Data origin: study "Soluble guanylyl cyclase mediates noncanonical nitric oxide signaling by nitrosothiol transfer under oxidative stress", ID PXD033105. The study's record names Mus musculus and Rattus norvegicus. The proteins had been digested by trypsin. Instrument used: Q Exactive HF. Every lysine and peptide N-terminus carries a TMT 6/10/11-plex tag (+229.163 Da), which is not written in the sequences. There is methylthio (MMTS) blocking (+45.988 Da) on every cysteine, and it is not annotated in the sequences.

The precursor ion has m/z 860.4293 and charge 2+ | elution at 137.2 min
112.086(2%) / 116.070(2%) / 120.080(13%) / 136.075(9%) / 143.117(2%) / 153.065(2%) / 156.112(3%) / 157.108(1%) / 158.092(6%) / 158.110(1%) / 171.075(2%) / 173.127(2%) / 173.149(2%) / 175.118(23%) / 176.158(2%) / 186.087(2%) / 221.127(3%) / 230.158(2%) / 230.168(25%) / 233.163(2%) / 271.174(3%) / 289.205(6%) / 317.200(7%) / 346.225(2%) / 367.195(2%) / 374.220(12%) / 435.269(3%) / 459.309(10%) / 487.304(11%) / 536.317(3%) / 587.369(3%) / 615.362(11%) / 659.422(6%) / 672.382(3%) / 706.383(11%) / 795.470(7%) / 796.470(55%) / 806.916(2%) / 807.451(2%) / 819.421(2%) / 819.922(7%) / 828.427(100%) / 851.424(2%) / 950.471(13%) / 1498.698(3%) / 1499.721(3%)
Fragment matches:
175.118  y1 +R
435.269  y3 +FI
536.317  y4 +T
317.200  b1 +S
374.220  b2 +G
487.304  b3 +L
615.362  b4 +Q
672.382  b5 +G
950.471  b7 +YD
157.108  y1-H2O
158.092  y1-NH3
271.174  y2-NH3
706.383  y6-CH4SO
289.205  a1
346.225  a2
459.309  a3
587.369  a4
828.427  precursor-CH4SO++
851.424  precursor-H2O++
112.086  imm R-NH3
120.080  imm F
136.075  imm Y
230.168  cleaved tag
Possible peptides: {"SGLQGYDM[+15.9949]STFIR": "99%"}
Mods: oxidation on M8
Calculated monoisotopic mass: 1718.8501 Da
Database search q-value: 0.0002
Measured neutral mass: 1718.844 Da